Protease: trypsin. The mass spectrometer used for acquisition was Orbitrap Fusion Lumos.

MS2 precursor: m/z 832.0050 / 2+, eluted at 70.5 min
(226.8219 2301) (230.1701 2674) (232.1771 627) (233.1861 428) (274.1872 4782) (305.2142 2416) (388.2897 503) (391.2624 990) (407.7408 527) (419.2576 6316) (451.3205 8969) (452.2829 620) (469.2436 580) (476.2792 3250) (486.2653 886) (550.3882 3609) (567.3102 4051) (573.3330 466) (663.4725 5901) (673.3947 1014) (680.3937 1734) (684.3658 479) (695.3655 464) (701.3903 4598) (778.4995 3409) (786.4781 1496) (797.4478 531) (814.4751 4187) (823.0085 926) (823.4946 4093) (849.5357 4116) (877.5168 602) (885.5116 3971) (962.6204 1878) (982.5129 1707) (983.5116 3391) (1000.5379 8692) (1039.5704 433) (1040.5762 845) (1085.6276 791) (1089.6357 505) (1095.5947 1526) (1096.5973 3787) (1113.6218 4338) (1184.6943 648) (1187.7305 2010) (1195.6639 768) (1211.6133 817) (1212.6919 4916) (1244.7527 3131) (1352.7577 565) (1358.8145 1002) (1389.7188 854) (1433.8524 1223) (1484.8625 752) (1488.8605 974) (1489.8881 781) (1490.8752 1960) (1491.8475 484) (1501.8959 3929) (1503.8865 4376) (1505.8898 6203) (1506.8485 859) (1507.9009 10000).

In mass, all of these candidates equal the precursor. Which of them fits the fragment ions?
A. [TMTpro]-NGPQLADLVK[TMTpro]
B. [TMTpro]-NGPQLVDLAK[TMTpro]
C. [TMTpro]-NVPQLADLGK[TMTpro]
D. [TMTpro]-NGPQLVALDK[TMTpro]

Best fit: A

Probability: 99%
Annotation: 305.2142 [intact tag]; 391.2624 [a1]; 419.2576 [b1]; 451.3205 [y1]; 476.2792 [b2]; 550.3882 [y2]; 573.3330 [b3]; 663.4725 [y3]; 673.3947 [a4]; 684.3658 [b4-NH3]; 701.3903 [b4]; 778.4995 [y4]; 786.4781 [a5]; 797.4478 [b5-NH3]; 814.4751 [b5]; 823.4946 [prec-NH3^2+]; 849.5357 [y5]; 885.5116 [b6]; 962.6204 [y6]; 983.5116 [b7-NH3]; 1000.5379 [b7]; 1085.6276 [a8]; 1096.5973 [b8-NH3]; 1113.6218 [b8]; 1184.6943 [a9]; 1187.7305 [y8]; 1195.6639 [b9-NH3]; 1212.6919 [b9]; 1244.7527 [y9]
Probably mixed in: [TMTpro]-FDIPVYHPDVR [z=2] - 274.1872 [y2]; 486.2653 [y4]; 567.3102 [b2]; 680.3937 [b3]; 982.5129 [y8]; 1095.5947 [y9]